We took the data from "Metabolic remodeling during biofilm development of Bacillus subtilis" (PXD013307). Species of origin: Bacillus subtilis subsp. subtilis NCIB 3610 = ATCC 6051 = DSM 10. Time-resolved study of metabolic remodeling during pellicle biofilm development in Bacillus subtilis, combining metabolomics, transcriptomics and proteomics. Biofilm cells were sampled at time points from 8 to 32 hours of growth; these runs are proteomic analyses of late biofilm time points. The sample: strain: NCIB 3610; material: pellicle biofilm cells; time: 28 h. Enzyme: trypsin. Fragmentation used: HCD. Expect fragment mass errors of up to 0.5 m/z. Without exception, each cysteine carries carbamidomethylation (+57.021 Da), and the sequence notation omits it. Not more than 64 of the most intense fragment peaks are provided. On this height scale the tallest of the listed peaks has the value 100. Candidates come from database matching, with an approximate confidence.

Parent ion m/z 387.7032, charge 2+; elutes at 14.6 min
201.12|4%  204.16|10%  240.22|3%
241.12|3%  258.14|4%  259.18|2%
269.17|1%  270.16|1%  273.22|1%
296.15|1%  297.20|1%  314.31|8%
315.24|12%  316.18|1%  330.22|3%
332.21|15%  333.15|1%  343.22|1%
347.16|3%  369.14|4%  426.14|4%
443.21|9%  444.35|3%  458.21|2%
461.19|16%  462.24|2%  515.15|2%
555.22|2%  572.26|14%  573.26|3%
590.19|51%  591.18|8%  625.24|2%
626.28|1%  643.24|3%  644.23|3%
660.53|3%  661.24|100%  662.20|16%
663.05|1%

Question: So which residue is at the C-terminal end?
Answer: That is lysine (K).

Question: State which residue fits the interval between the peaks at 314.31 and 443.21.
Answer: Delta = 128.90; match: glutamate (E) (residue mass 129.04).

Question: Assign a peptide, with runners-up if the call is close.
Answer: IAEEQGK
Confidence: 0.99

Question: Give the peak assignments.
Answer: 204.16 is y2, 314.31 is b3, 315.24 is y3-NH3, 332.21 is y3, 443.21 is b4, 444.35 is b4 iso1, 461.19 is y4, 462.24 is y4 iso1, 572.26 is y5-H2O, 590.19 is y5, 591.18 is y5 iso1, 643.24 is y6-H2O, 644.23 is y6-NH3, 661.24 is y6, 662.20 is y6 iso1